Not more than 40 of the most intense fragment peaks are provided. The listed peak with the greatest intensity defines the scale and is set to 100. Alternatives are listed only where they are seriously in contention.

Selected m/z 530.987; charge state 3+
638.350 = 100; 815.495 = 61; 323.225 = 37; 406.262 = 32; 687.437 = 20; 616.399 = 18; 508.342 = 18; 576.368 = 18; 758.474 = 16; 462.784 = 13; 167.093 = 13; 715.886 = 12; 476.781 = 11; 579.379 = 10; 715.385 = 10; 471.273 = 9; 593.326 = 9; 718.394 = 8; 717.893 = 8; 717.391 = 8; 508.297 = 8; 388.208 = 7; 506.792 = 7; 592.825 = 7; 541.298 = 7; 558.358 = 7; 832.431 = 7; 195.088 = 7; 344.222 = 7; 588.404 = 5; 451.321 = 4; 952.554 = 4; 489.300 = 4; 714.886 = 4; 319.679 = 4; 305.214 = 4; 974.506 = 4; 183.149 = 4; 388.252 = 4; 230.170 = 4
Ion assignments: 305.214 tag ion; 451.321 y1+; 508.297 y9++; 508.342 y2+; 558.358 b3-H2O+; 576.368 b3+; 579.379 y3+
Top hit: [+304.2071]-LGTPPGGGAAGK[+304.2071] (0.90)
Mods: a TMTpro tag on the N-terminus and a TMTpro tag on K12 | Calculated monoisotopic mass: 1589.9386 Da | Bonds covered: 4 of 11 | Protein: Potassium/sodium hyperpolarization-activated cyclic nucleotide-gated channel 1 (Hcn1, O88704)

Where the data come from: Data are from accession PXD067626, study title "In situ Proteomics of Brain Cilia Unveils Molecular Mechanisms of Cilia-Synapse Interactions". This sample is of Mus musculus origin. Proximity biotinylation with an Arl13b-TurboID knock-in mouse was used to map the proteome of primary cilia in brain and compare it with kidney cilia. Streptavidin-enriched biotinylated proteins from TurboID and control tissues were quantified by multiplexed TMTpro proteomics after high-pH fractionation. Sample conditions: extract: streptavidin-enriched biotinylated proteins; fraction: fraction 9. Digestion of the proteins employed trypsin. Fragmentation = HCD.